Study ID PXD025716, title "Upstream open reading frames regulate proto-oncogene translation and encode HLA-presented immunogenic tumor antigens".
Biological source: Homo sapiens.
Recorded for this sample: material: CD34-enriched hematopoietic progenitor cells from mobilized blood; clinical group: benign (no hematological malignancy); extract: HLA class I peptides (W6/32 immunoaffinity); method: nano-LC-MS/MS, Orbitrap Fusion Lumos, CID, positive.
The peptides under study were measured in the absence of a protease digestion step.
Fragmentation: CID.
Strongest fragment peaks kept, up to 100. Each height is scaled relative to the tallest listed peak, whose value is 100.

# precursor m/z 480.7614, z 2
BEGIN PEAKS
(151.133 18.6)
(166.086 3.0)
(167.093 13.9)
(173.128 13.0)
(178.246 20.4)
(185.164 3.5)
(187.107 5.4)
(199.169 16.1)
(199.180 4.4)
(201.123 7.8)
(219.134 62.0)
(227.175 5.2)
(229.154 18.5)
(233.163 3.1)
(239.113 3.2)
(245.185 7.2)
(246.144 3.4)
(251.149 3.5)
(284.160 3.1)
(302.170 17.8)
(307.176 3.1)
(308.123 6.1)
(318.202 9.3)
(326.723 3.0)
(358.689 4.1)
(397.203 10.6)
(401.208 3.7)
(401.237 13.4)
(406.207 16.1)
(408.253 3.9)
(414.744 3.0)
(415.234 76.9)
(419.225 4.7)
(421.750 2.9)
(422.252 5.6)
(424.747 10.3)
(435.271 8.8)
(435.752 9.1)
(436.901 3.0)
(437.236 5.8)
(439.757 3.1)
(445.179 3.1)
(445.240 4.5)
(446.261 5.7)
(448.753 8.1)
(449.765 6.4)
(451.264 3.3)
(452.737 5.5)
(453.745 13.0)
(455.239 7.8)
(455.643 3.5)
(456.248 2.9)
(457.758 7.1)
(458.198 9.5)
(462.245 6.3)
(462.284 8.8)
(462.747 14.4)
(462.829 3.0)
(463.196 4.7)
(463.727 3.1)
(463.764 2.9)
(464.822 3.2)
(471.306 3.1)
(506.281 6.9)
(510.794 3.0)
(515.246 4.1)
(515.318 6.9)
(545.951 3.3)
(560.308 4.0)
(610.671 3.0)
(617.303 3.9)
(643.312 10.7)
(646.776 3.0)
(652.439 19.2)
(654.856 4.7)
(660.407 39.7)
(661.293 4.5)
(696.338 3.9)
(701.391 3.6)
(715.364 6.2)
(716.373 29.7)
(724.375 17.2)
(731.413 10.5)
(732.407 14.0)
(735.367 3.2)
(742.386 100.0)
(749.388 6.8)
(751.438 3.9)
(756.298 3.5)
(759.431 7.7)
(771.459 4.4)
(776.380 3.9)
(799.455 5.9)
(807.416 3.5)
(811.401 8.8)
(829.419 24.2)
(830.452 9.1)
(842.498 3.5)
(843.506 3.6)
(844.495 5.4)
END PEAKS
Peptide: FHGISTVSL
Confidence: good
Elemental formula: C44H69N11O13
Explained intensity: 31%
Protein: DENN domain-containing protein 4C (DENND4C, Q5VZ89)
Position in protein: 1655-1663
Peak assignments: y2-H2O+ = 201.123 | y2+ = 219.134 | internal-IST-H2O = 284.160 | internal-IST = 302.170 | y3+ = 318.202 | y4-H2O+ = 401.237 | b8-H2O++ = 406.207 | b4+ = 455.239 | y5+ = 506.281 | b6+ = 643.312 | b7-H2O+ = 724.375 | b7+ = 742.386 | b8-H2O+ = 811.401 | b8+ = 829.419